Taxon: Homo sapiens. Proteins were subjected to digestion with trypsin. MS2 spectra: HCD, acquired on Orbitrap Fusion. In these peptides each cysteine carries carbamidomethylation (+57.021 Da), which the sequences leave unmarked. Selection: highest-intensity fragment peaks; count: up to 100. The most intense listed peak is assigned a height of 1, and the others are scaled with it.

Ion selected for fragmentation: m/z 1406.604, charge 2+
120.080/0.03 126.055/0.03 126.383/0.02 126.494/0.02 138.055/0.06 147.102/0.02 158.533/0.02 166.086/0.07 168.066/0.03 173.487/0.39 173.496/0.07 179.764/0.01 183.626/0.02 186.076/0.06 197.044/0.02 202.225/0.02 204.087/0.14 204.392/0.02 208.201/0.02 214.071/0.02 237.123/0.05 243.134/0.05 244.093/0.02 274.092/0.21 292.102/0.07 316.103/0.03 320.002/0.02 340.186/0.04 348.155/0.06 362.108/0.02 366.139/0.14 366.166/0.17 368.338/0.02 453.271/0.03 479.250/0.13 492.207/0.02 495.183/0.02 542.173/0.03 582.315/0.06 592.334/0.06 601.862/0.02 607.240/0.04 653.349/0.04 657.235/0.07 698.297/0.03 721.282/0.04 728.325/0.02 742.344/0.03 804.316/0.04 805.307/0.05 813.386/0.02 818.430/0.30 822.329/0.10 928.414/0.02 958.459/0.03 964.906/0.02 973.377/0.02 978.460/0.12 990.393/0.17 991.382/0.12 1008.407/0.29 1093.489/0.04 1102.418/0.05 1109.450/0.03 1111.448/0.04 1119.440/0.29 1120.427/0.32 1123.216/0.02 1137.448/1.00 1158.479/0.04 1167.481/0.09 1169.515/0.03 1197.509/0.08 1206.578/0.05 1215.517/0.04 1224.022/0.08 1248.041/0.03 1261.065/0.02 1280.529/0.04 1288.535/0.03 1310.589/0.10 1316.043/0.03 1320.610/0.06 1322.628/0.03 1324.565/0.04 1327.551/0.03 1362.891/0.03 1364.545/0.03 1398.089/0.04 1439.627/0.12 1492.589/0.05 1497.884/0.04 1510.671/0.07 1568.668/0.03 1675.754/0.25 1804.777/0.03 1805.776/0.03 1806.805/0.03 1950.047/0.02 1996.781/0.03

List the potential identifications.
GFTDADNTWEPEENLDCPELIEAF
Match confidence: 0.99
Also possible: none in contention

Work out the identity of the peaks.
ion	m/z
immonium F	120.08
y1	166.09
y2	237.12
EL internal	243.13
EN internal	244.09
PEL internal	340.19
y3-H2O	348.16
y3	366.17
PELI internal	453.27
y4	479.25
b5	492.21
PELIE internal	582.32
y5	592.33
b6	607.24
PELIEA internal	653.35
PEENLD internal	698.30
b7	721.28
b8-H2O	804.32
b8-NH3	805.31
y7	818.43
b8	822.33
y8	978.46
b9-H2O	990.39
b9-NH3	991.38
b9	1008.41
y9	1093.49
a10	1109.45
b10-H2O	1119.44
b10-NH3	1120.43
b10	1137.45
y10	1206.58
y11	1320.61
precursor-NH3(2+)	1398.09
b13	1492.59
y14	1675.75

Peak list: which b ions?
b5, b6, b7, b8, b9, b10 and b13.

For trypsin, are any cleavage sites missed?
Missed cleavages: none.

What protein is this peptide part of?
Chromobox protein homolog 3 (CBX3, Q13185), residues 53 to 76.